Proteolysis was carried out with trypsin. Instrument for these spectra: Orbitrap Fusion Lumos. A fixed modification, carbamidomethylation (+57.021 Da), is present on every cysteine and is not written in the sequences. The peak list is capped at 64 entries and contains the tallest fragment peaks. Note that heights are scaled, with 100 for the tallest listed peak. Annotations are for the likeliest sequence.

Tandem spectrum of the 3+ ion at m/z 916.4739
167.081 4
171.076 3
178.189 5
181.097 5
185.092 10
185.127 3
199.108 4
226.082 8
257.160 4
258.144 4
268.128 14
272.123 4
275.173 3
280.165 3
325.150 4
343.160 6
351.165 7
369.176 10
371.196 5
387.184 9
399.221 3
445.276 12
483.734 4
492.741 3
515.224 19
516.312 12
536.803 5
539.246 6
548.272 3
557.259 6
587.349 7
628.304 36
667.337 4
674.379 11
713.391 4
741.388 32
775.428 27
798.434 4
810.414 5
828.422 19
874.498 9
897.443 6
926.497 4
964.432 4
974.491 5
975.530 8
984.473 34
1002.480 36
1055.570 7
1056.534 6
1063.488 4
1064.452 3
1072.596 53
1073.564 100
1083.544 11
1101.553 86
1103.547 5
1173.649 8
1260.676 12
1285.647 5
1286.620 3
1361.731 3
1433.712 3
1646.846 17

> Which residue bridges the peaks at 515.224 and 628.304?
The distance between the peaks is 113.080, which fits the residue mass of leucine or isoleucine (L/I), 113.084.

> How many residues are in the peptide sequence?
A total of 27 residues.

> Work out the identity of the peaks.
167.081 internal PS-H2O; 181.097 internal TP-H2O; 185.092 internal PS; 199.108 internal TP; 257.160 y2-H2O; 258.144 y2-NH3; 275.173 y2; 371.196 b6++; 387.184 internal PSTT; 399.221 internal TPTV; 445.276 y4; 492.741 b9-H2O++; 515.224 b4; 516.312 y5; 536.803 y11++; 587.349 y6; 628.304 b5; 674.379 y7; 713.391 a6; 741.388 b6; 775.428 y8; 810.414 b7-H2O; 828.422 b7; 874.498 y9; 897.443 b8-H2O; 974.491 a9; 975.530 y10; 984.473 b9-H2O; 1002.480 b9; 1055.570 y11-NH3; 1072.596 y11; 1073.564 a10; 1083.544 b10-H2O; 1101.553 b10; 1173.649 y12; 1260.676 y13; 1285.647 b12; 1361.731 y14; 1646.846 y17

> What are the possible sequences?
RQDDLISSSVPSTTSTPTVTSAAGLQK [confident]

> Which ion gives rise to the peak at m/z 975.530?
It is y10 at m/z 975.530: the last 10 residues (TVTSAAGLQK), charge 1+.

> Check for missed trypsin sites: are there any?
The chain stayed uncut after R1, which makes 1.

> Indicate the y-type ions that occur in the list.
y2, y4, y5, y6, y7, y8, y9, y10, y11, y12, y13, y14 and y17.

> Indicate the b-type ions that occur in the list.
b4, b5, b6, b7, b9, b10 and b12.